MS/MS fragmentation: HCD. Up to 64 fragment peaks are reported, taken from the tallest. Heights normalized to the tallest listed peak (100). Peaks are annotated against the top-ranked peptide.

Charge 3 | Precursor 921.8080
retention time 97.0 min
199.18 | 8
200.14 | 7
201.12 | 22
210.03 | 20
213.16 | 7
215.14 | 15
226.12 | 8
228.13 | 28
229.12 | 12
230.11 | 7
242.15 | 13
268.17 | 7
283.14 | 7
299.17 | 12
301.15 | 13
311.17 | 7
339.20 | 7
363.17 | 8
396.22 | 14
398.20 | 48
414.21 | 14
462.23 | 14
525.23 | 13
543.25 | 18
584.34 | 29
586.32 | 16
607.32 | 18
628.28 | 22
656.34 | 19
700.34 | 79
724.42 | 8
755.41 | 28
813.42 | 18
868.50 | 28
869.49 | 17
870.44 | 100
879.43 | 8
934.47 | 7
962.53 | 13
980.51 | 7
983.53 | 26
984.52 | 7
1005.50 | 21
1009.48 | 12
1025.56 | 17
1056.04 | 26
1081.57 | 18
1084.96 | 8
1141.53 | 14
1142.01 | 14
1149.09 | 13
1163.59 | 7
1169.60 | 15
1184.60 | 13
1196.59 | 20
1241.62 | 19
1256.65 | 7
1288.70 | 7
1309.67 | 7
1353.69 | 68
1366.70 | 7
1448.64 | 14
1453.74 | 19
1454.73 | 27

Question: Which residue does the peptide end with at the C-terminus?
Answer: Arginine, symbol R.

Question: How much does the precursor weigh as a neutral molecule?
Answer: It is 2762.402 Da, since (m/z − 1.00728) × 3 gives that value.

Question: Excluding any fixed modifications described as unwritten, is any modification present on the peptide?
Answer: Nope.

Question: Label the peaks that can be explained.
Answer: 700.34 [y6], 813.42 [y7], 870.44 [y8], 983.53 [y9], 1169.60 [y10], 1256.65 [y11], 1353.69 [y12], 1454.73 [y13], 228.13 [b2], 414.21 [b3], 755.41 [b6], 868.50 [b7], 1309.67 [b11], 398.20 [y7-H2O^2+], 200.14 [a2], 201.12 [VE-CO internal], 229.12 [VE internal], 230.11 [TQ internal], 268.17 [GLP internal]

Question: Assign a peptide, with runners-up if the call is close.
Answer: VQWVELLPDTQTPSWLGLPNNAER
Estimated probability: 99%

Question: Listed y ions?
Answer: y6, y7, y8, y9, y10, y11, y12 and y13.

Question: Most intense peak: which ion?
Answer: m/z 870.44 is assigned as y8, that is, the last 8 residues (GLPNNAER), charge 1+.